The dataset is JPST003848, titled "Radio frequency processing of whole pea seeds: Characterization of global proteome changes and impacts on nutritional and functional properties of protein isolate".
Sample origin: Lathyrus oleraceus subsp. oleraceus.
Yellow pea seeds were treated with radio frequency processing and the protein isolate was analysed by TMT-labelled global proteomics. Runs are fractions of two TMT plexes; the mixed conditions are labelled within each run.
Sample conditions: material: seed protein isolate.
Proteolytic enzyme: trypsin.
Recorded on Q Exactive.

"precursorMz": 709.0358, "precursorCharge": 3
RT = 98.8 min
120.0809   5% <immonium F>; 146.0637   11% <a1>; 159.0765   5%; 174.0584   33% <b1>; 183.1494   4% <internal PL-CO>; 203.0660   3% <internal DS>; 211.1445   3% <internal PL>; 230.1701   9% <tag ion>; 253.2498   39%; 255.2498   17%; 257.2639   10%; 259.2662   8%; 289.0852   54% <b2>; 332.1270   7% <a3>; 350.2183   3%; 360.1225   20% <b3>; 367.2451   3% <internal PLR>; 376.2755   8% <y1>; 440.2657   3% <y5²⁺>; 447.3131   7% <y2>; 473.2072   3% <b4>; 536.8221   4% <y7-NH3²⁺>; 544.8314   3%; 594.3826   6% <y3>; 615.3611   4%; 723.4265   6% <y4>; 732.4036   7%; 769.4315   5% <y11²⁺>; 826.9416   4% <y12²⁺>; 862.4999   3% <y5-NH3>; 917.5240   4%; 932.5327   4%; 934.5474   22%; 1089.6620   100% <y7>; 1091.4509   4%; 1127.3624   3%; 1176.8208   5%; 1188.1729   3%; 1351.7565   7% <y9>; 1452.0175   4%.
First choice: (+42.01)-MDAIDSVFDPLREFAK(+229.16)
Conf.: 99%
Modifications: acetylation on the N-terminus and a TMT 6/10/11-plex tag on K16 | Molecular formula: C93[13C]4H150N21[15N]O29S | Precursor error: +4.3 ppm | Explained intensity: 68% | Backbone bonds with an ion: 12 of 15 | Residues the ladder does not order: S6-V7, F8-D9, P10-L11